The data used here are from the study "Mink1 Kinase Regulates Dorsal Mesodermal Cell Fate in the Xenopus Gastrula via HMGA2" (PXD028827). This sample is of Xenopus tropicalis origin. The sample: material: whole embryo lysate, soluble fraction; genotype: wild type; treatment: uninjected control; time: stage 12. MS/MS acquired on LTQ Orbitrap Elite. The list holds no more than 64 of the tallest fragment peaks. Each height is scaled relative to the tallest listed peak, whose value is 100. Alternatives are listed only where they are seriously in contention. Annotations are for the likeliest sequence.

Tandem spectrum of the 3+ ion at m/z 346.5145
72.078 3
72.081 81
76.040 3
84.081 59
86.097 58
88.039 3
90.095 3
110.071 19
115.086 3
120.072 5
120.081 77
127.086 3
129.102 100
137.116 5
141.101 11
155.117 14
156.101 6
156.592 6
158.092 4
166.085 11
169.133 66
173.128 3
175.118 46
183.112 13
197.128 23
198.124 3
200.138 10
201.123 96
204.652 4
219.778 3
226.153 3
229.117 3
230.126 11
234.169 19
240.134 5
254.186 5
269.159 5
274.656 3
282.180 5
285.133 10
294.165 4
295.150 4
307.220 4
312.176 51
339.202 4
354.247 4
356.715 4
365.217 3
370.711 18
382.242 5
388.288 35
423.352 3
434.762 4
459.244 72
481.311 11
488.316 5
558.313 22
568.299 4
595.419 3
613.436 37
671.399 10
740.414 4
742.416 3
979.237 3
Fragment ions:
mz,ion
175.118,y1
312.176,y2
156.592,y2++
459.244,y3
230.126,y3++
558.313,y4
671.399,y5
200.138,b2
158.092,y1-NH3
294.165,y2-H2O
295.150,y2-NH3
740.414,y6-H3PO4
370.711,y6-H3PO4++
434.762,y7-H3PO4++
183.112,b2-NH3
269.159,b3-H3PO4
382.242,b4-H3PO4
481.311,b5-H3PO4
285.133,internal-FH
72.081,imm. V
84.081,imm. K-NH3
86.097,imm. L/I
110.071,imm. H
120.081,imm. F
Proposed peptides:
* AKS(ph)IVFHR	high
Theoretical neutral mass: 1036.5219 Da
Mass error: -0.2 ppm
Backbone bonds with an ion: 6 of 7
Protein match: GTP-binding nuclear protein Ran (ran, Q6GL85)
Taxon: Xenopus tropicalis
Observed mass: 1036.522 Da
Stretches of unproven order: A1-K2